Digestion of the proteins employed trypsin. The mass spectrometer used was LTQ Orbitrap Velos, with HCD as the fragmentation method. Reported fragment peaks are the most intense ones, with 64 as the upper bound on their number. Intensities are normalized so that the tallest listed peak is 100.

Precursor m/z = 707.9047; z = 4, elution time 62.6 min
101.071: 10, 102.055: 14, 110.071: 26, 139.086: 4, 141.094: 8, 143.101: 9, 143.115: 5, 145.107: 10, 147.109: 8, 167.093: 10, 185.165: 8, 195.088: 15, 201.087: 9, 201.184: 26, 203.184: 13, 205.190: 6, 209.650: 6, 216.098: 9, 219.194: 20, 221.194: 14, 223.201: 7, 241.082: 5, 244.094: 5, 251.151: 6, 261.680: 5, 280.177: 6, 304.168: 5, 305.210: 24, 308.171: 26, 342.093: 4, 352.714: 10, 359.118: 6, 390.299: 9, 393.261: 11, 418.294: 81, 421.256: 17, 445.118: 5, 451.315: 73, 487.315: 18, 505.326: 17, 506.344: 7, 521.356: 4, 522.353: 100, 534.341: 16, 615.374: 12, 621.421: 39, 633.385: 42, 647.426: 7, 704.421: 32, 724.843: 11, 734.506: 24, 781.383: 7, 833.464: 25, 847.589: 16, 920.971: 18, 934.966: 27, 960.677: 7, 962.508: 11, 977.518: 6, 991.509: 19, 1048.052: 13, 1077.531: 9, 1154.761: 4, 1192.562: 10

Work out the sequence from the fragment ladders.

For the precursor at m/z 707.9047 in charge state 4+, the neutral mass is 2827.590 Da.

For the y series, read from the C-terminus and start from water plus a proton (19.018):
y1 451.315: +432.297 = K(+304.21)
y2 522.353: +71.038 = A
y3 621.421: +99.068 = V
y4 734.506: +113.085 = L/I
y5 847.589: +113.083 = L/I
y6 960.677: +113.088 = L/I
y8 1154.761: +194.084 = a gap (could be G + H, in either order)
MH+ exceeds the last y ion by 1673.84, corresponding to an open gap

We read the b series from the N-terminus, starting from a proton (1.007):
b1 418.294: +417.287 = L/I with the terminal +304.21
b2 505.326: +87.032 = S
b3 633.385: +128.059 = Q
b4 704.421: +71.036 = A
b5 833.464: +129.043 = E
b6 962.508: +129.044 = E
b7 1077.531: +115.023 = D
b8 1192.562: +115.031 = D

Joining the ladders at b 1192.562 and y 1154.761: 482.28 = an open gap

Result: [+304.2054]-LSQAEEDD(482.28 Da)(194.084 Da)LLLVAK[+304.2054], incomplete where a mass is shown. Mass does not tell L from I, so L stands for either.

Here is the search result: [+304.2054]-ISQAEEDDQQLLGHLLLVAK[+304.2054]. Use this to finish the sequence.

Gap 482.28 -> QQLL (482.285)
Gap 194.084 -> GH (194.080)
The peptide's calculated mass is 2827.590 Da.

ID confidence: secure, 99%
Ions assigned:
451.315,y1
522.353,y2
261.680,y2++
621.421,y3
734.506,y4
847.589,y5
960.677,y6
1154.761,y8
418.294,b1
505.326,b2
633.385,b3
704.421,b4
833.464,b5
962.508,b6
1077.531,b7
1192.562,b8
934.966,b14++
991.509,b15++
1048.052,b16++
487.315,b2-H2O
615.374,b3-H2O
390.299,a1
167.093,internal-GH-CO
195.088,internal-GH
201.087,internal-AE
216.098,internal-SQ
244.094,internal-DQ
251.151,internal-HL
308.171,internal-LGH
359.118,internal-DDQ
421.256,internal-LLGH
101.071,immonium Q
102.055,immonium E
110.071,immonium H
305.210,tag ion